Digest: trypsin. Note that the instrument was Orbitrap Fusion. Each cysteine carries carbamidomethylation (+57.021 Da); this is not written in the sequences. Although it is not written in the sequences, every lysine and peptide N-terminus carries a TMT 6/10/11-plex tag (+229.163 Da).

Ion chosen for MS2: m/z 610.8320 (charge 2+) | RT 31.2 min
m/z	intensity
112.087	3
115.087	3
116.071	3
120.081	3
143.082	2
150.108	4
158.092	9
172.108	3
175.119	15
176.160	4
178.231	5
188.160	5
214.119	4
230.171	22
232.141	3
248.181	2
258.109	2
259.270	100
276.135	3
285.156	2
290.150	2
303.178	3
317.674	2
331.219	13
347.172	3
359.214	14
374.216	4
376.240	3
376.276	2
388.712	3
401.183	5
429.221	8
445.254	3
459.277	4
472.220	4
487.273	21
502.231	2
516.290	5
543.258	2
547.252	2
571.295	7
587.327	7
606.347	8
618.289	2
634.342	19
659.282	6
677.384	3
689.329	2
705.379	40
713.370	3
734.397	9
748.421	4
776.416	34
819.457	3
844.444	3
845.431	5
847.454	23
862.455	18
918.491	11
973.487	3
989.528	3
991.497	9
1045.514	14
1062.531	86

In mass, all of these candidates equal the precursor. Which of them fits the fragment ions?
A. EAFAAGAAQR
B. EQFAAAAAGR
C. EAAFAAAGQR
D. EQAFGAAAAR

Option: B; peptide: EQFAAAAAGR.

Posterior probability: 0.99
Ion assignments: 705.379 is b4, 776.416 is b5, 847.454 is b6, 230.171 is cleaved tag, 487.273 is b2, 634.342 is b3, 862.455 is y9, 175.119 is y1, 359.214 is b1, 331.219 is a1, 918.491 is b7, 734.397 is y8, 158.092 is y1-17, 606.347 is a3, 587.327 is y7, 845.431 is y9-17, 516.290 is y6, 214.119 is internal AAA, 374.216 is y4, 459.277 is a2, 748.421 is a5, 677.384 is a4, 445.254 is y5, 347.172 is internal QFA, 303.178 is y3, 276.135 is internal QF, 232.141 is y2, 120.081 is imm. F, 819.457 is a6, 115.087 is internal AA-28, 112.087 is imm. R-17, 989.528 is b8, 285.156 is internal AAAA, 143.082 is internal AA, 290.150 is internal FAA